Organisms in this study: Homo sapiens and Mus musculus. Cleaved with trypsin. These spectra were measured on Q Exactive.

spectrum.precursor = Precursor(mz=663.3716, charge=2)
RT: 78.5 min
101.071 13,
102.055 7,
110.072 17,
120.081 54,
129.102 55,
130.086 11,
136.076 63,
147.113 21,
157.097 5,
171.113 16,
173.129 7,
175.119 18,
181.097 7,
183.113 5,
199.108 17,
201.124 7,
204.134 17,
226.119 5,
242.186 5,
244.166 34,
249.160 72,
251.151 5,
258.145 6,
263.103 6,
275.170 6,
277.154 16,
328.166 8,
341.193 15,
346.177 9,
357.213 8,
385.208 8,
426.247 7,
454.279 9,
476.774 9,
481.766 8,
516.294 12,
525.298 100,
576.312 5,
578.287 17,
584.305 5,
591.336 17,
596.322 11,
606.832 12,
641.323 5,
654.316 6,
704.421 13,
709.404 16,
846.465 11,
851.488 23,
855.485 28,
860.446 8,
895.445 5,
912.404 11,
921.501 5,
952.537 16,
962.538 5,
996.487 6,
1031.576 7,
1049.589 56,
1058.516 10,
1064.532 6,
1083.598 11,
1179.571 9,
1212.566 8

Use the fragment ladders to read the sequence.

The uncharged mass of the precursor at m/z 663.3716 (2+) is 1324.729 Da.

y-ion ladder, read starting at the C-terminus, from H2O plus a proton (19.018):
y1 147.113: +128.095 = K
y2 204.134: +57.021 = G
y3 341.193: +137.059 = H
y4 454.279: +113.086 = L/I
y5 591.336: +137.057 = H
y6 704.421: +113.085 = L/I
y7 851.488: +147.067 = F
y8 952.537: +101.049 = T
y9 1049.589: +97.052 = P
From the final y ion to the whole peptide (MH+): 276.15 = maybe L/I + Y; order not shown

From these steps alone: (276.15 Da)PTFLHLHGK. I and L are not distinguished.

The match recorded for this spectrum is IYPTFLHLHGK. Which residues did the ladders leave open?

Gap 276.15 -> IY (276.147)
Its calculated mass is 1324.729 Da, and the precursor gives 1324.729.

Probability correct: 0.99
Ion assignments: {"147.113": "y1", "204.134": "y2", "341.193": "y3", "454.279": "y4", "591.336": "y5", "704.421": "y6", "851.488": "y7", "426.247": "y7(2+)", "952.537": "y8", "476.774": "y8(2+)", "1049.589": "y9", "525.298": "y9(2+)", "606.832": "y10(2+)", "277.154": "b2", "129.102": "y1-H2O", "130.086": "y1-NH3", "1031.576": "y9-H2O", "516.294": "y9-H2O(2+)", "249.160": "a2", "171.113": "PT-CO internal", "181.097": "PT-H2O internal", "199.108": "PT internal", "251.151": "LH internal", "328.166": "PTF-H2O internal", "346.177": "PTF internal", "596.322": "PTFLH internal", "709.404": "PTFLHL internal", "110.072": "imm H", "120.081": "imm F", "136.076": "imm Y"}